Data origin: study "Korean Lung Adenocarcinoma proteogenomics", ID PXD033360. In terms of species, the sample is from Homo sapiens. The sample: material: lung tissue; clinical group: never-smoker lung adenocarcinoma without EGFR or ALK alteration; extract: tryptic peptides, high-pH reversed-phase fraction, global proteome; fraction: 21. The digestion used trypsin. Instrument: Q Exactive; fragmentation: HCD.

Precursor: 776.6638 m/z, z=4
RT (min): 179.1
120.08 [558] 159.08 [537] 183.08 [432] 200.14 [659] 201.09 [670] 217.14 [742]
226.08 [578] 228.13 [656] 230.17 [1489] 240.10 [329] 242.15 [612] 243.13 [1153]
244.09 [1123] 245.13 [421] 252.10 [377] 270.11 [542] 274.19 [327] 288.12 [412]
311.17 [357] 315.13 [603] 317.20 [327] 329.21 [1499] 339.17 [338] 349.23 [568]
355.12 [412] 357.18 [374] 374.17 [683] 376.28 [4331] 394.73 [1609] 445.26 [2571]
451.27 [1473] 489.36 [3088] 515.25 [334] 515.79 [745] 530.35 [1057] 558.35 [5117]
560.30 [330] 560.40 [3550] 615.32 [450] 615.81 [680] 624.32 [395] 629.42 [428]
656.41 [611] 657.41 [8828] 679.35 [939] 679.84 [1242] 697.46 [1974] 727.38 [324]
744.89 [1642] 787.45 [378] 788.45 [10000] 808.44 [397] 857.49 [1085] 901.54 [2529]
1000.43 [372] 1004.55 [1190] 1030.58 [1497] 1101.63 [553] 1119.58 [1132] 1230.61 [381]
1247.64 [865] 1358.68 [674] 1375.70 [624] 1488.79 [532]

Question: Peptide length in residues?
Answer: 23 residues.

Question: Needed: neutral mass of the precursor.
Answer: M = (m/z − 1.00728) × 4 = 3102.626 Da.

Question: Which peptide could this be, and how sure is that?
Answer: (+229.16)-SQIVMLEASAENILQQDFC(+57.02)HAIK(+229.16), probability 99%

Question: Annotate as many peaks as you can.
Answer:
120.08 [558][immonium F] 159.08 [537][internal AS] 183.08 [432][internal EA-H2O] 200.14 [659][internal NI-CO] 201.09 [670][internal EA] 217.14 [742][internal ML-CO]
226.08 [578][internal EN-H2O] 228.13 [656][internal NI] 230.17 [1489][tag ion] 240.10 [329][?] 242.15 [612][internal QI] 243.13 [1153][internal LE]
244.09 [1123][internal EN] 245.13 [421][internal ML] 252.10 [377][?] 270.11 [542][internal EAS-H2O] 274.19 [327][?] 288.12 [412][internal EAS]
311.17 [357][?] 315.13 [603][internal AEN] 317.20 [327][b1] 329.21 [1499][?] 339.17 [338][internal ENI-H2O] 349.23 [568][y4++]
355.12 [412][?] 357.18 [374][internal ENI] 374.17 [683][internal MLE] 376.28 [4331][y1] 394.73 [1609][?] 445.26 [2571][b2]
451.27 [1473][?] 489.36 [3088][y2] 515.25 [334][?] 515.79 [745][?] 530.35 [1057][a3] 558.35 [5117][b3]
560.30 [330][y7++] 560.40 [3550][y3] 615.32 [450][y8-H2O++] 615.81 [680][y8-NH3++] 624.32 [395][y8++] 629.42 [428][a4]
656.41 [611][?] 657.41 [8828][b4] 679.35 [939][y9-H2O++] 679.84 [1242][y9-NH3++] 697.46 [1974][y4] 727.38 [324][?]
744.89 [1642][y10++] 787.45 [378][?] 788.45 [10000][b5] 808.44 [397][?] 857.49 [1085][y5] 901.54 [2529][b6]
1000.43 [372][?] 1004.55 [1190][y6] 1030.58 [1497][b7] 1101.63 [553][b8] 1119.58 [1132][y7] 1230.61 [381][y8-NH3]
1247.64 [865][y8] 1358.68 [674][y9-NH3] 1375.70 [624][y9] 1488.79 [532][y10]

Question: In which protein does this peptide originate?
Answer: Polyribonucleotide nucleotidyltransferase 1, mitochondrial (PNPT1, Q8TCS8), residues 224 to 246.

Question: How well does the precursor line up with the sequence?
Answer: Calculated m/z: 776.6635; error: +0.4 ppm.

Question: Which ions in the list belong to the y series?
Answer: y1, y2, y3, y4, y5, y6, y7, y8, y9 and y10.

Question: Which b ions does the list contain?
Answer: b1, b2, b3, b4, b5, b6, b7 and b8.